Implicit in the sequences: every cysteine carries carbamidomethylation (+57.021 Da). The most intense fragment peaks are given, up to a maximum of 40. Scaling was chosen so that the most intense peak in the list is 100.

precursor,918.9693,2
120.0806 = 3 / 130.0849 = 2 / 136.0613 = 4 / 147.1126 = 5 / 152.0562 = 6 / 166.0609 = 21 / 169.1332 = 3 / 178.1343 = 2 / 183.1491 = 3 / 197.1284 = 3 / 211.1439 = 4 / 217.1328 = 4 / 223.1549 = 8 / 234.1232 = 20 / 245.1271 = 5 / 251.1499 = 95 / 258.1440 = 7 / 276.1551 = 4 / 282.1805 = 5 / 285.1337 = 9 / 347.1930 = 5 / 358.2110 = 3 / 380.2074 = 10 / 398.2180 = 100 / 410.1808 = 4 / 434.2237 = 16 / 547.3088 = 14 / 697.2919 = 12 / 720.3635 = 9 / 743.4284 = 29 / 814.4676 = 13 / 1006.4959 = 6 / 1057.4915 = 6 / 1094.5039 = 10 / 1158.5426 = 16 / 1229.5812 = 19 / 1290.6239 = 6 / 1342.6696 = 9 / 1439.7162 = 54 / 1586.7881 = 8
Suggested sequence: IHFPLATY(+79.97)APVISAEK (near certain)
Mods: phosphorylation on Y8 | Theoretical neutral mass: 1835.9223 Da | Matched intensity: 89% | Cleavages seen: 13 of 15 | Order not fixed by the main ion series: I1-H2, P10-V11
Peak labels: [(120.08, "immonium F"), (130.08, "y1-NH3"), (147.11, "y1"), (169.13, "internal PV-CO"), (183.15, "internal PL-CO"), (197.13, "internal PV"), (211.14, "internal PL"), (217.13, "internal FP-CO"), (223.15, "a2"), (245.13, "internal FP"), (251.15, "b2"), (258.14, "y2-H2O"), (276.16, "y2"), (282.18, "internal PLA"), (285.13, "internal HF"), (347.19, "y3"), (358.21, "internal FPL"), (380.21, "b3-H2O"), (398.22, "b3"), (434.22, "y4"), (547.31, "y5"), (697.29, "internal PLATY(+79.97)A"), (720.36, "y13 2+"), (743.43, "y7"), (814.47, "y8"), (1057.49, "y9"), (1094.50, "b9"), (1158.54, "y10"), (1229.58, "y11"), (1290.62, "b11"), (1342.67, "y12"), (1439.72, "y13"), (1586.79, "y14")]

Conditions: The origin of the sample is Homo sapiens. Conditions of this sample: material: cancer cell line. The peptides result from digestion with trypsin. Spectra were acquired on Q Exactive Plus.